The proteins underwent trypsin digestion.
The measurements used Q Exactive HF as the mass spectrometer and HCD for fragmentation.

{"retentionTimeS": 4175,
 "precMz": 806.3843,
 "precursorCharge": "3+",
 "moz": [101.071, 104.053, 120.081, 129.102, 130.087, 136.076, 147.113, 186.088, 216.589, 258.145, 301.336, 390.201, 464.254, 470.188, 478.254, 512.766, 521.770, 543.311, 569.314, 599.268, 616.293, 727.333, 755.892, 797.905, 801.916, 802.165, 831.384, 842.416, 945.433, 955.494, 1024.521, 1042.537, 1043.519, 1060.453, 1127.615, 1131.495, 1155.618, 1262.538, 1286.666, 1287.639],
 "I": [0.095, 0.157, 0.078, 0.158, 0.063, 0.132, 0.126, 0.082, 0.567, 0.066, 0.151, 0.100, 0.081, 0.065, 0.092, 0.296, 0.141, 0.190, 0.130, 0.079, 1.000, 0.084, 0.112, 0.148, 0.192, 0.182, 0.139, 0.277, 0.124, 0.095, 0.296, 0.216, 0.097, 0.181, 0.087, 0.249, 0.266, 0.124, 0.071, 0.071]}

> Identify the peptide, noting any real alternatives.
#1 VGRVMPSDLSLMADNSQPENEK (99%)

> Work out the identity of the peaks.
101.07: imm Q, 104.05: imm M, 129.10: a2, 130.09: y1-17, 147.11: y1, 258.15: y2-18, 390.20: y3, 470.19: PENE internal, 478.25: b9(2+), 512.77: b10-18(2+), 521.77: b10(2+), 543.31: b5, 569.31: b11-18(2+), 599.27: y5-17, 616.29: y5, 727.33: y6-17, 831.38: y7, 842.42: b8, 945.43: y8, 955.49: b9, 1024.52: b10-18, 1042.54: b10, 1060.45: y9, 1131.50: y10, 1155.62: b11, 1262.54: y11, 1286.67: b12

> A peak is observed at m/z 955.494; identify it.
The ion observed at m/z 955.494 is b9. It represents the first 9 residues (VGRVMPSDL), charge 1+.

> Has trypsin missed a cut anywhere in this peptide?
1 missed: after R3.